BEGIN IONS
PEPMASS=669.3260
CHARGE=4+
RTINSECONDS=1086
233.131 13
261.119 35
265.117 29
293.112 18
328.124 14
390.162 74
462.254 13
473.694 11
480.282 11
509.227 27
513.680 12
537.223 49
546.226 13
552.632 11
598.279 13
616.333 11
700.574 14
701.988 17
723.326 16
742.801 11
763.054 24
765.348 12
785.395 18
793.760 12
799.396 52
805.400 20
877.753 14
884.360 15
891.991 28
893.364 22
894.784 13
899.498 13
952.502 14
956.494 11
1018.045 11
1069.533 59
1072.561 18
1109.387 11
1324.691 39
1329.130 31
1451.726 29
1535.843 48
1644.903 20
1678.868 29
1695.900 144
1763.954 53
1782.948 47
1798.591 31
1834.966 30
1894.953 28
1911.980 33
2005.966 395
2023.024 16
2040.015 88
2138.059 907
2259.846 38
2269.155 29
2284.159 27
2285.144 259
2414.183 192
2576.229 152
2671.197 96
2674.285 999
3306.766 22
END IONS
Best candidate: PYEFPEESPIEQLEERRQRLE
ID confidence: good
Formula: C117H180N32O40
Monoisotopic mass: 2673.3035 Da
Error: -10.7 ppm
Cleavages seen: 7 of 20
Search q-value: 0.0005
From protein: AMP deaminase 2 (Ampd2, Q02356)
Position in protein: 89-109
Measured neutral mass: 2673.275 Da
What each peak is: 2674.285: prec, 2138.059: y17, 2285.144: y18, 2414.183: b19, 1695.900: y13, 390.162: b3, 1069.533: y17^2, 537.223: b4, 1782.948: y14, 261.119: b2, 1911.980: y15, 265.117: int(YE-CO), 1678.868: y13-NH3, 891.991: y14^2, 1894.953: y15-NH3, 805.400: b19^3, 293.112: int(YE), 2023.024: y16-H2O, 233.131: a2, 956.494: y15^2

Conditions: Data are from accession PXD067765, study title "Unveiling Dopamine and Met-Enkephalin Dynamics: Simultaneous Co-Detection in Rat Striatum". Source species: Rattus norvegicus. Proteolytic digestion was not part of the sample preparation. The experiment used timsTOF Pro 2 as its mass spectrometer.